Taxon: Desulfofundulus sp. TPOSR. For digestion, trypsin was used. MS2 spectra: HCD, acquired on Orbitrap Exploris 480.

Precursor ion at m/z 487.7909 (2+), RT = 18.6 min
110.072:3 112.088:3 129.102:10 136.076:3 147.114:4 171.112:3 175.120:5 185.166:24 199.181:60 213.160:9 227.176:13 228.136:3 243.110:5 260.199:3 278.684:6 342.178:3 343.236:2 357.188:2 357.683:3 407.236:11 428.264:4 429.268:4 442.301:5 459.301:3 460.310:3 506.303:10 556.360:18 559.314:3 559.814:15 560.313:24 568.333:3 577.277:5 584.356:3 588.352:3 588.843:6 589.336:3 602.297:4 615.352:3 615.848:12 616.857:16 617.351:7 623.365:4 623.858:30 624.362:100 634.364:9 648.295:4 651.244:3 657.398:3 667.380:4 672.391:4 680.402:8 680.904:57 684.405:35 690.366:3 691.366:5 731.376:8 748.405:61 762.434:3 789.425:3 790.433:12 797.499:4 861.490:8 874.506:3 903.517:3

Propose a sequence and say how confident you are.
- LINQVM(ox)LK: 99%

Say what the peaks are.
147.114 is y1, 260.199 is y2, 407.236 is y3, 506.303 is y4, 634.364 is y5, 748.405 is y6, 861.490 is y7, 227.176 is b2, 129.102 is y1-H2O, 343.236 is y3-CH4SO, 442.301 is y4-CH4SO, 684.405 is y6-CH4SO, 731.376 is y6-NH3, 199.181 is a2, 342.178 is int. NQV

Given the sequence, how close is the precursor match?
The m/z should be 487.7888 in theory, so the error is +4.3 ppm.